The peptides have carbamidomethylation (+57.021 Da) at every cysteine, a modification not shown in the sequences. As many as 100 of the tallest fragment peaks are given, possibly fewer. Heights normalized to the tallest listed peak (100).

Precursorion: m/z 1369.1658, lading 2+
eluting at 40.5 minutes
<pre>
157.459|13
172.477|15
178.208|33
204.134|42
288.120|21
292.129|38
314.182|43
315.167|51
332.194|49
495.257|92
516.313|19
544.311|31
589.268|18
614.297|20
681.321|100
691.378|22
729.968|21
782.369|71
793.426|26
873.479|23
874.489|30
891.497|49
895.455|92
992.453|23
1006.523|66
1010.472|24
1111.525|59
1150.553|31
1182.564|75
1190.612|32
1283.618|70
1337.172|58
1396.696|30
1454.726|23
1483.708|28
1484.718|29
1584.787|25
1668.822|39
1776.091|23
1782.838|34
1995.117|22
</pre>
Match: KLTGGSFTVDM(ox)TSLTATDLTGEYQGK
ID confidence: very strong, 99%
Next best: none
PTMs: oxidation on M11
Formula: C117H189N29O44S
Precursor error: +0.2 ppm
Bond coverage: 16 of 25
Protein: Lipid/polyisoprenoid-binding YceI-like domain-containing protein (Fjoh_4888, A5FA81)
Protein positions: 62-87
Observed mass: 2736.317 Da
Assigned peaks: y2 +GK at 204.13 | y3 +Q at 332.19 | y4 +Y at 495.26 | y6 +GE at 681.32 | y7 +T at 782.37 | y8 +L at 895.46 | y9 +D at 1010.47 | y10 +T at 1111.53 | y11 +A at 1182.56 | y12 +T at 1283.62 | y13 +L at 1396.70 | y15 +TS at 1584.79 | b6 at 544.31 | b7 +F at 691.38 | b9 +TV at 891.50 | b10 +D at 1006.52 | b14 at 1454.73 | y3-18 at 314.18 | y3-17 at 315.17 | y17-64 at 1782.84 | b9-18 at 873.48 | b12-64 at 1190.61 | a6 at 516.31 | precursor-64(2+) at 1337.17 | ATD internal at 288.12 | YQ internal at 292.13

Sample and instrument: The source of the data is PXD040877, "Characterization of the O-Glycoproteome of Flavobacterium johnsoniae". This one is from Flavobacterium johnsoniae UW101. Conditions of this sample: strain: UW101; extract: SDS-PAGE gel bands, trypsin digest. Proteolysis: trypsin. The instrument was Orbitrap Fusion Lumos.